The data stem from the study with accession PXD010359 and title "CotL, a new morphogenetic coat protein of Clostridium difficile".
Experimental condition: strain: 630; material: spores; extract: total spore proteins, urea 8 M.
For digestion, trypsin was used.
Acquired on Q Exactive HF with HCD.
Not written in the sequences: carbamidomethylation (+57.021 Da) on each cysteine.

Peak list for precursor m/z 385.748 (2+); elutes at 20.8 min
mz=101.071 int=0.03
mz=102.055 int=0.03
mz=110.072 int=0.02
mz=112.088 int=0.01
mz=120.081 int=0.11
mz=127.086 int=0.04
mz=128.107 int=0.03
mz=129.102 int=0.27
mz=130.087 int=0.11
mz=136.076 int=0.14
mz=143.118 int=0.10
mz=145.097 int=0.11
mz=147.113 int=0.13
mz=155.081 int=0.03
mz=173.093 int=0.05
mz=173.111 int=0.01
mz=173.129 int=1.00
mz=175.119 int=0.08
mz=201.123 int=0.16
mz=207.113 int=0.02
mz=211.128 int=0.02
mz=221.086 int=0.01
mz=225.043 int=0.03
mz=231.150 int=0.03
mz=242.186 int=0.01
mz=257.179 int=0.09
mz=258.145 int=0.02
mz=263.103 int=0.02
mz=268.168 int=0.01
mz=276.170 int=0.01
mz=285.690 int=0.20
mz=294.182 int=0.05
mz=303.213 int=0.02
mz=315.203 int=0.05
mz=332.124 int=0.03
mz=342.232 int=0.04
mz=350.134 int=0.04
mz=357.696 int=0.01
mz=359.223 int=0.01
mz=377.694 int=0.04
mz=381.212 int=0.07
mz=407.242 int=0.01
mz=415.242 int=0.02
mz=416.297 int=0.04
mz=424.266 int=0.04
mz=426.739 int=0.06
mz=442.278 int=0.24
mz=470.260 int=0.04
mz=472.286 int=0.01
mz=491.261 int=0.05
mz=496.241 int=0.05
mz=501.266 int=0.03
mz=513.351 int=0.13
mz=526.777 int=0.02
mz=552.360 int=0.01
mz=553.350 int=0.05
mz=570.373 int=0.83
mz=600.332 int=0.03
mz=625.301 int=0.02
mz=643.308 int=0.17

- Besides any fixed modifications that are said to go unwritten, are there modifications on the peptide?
  No modifications to list.

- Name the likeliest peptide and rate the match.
  1) SLGPLRK | 99%

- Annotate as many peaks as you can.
  imm R-NH3 = 112.088, internal GP-CO = 127.086, y1-H2O = 129.102, y1-NH3 = 130.087, y1 = 147.113, internal GP = 155.081, a2 = 173.129, b2 = 201.123, y4++ = 257.179, b3 = 258.145, y5++ = 285.690, y2 = 303.213, y6++ = 342.232, y3 = 416.297, internal GPLR = 424.266, y4 = 513.351, y5-NH3 = 553.350, y5 = 570.373

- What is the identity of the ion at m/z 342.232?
  m/z 342.232 is y6++: the last 6 residues (LGPLRK), charge 2+.

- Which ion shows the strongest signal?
  m/z 173.129 is identified as a2, representing the first 2 residues (SL), charge 1+, minus CO.